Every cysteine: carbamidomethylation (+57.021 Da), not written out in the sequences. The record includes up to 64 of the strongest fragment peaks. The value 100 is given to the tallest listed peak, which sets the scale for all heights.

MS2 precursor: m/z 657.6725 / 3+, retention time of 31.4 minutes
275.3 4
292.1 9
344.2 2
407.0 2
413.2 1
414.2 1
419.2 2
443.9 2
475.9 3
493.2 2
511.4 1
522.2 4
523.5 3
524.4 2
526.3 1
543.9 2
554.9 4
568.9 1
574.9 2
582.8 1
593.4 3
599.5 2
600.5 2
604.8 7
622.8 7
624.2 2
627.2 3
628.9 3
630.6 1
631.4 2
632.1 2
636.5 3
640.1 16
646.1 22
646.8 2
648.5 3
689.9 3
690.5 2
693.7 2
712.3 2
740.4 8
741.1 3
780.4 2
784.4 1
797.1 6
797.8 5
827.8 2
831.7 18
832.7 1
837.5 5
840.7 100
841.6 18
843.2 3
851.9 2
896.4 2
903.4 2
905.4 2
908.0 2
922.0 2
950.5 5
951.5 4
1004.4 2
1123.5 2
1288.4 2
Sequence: YQSLTNQSVLGDE(+14.02)PHLR, medium / YQSLTNQSVLGD(+14.02)EPHLR, very low
Organism: Trypanosoma brucei
Fragment assignments under the best match: 522.2 (y4), 837.5 (y7), 950.5 (y8), 475.9 (y8++), 689.9 (y12++), 740.4 (y13++), 797.1 (y14++), 840.7 (y15++), 292.1 (b2), 593.4 (b5), 831.7 (y15-H2O++), 275.3 (b2-NH3)

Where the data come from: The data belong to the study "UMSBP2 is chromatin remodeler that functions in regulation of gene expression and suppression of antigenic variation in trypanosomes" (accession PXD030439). This sample is of Trypanosoma brucei origin. Sample conditions: material: cell lysate; treatment: affinity pull-down with TbUMSBP2 bait; extract: high-salt eluate, SDS-PAGE gel band, tryptic digest. enzyme=trypsin. MS instrument: LTQ Orbitrap | fragmentation: CID. Fragment tolerance: 0.5 m/z.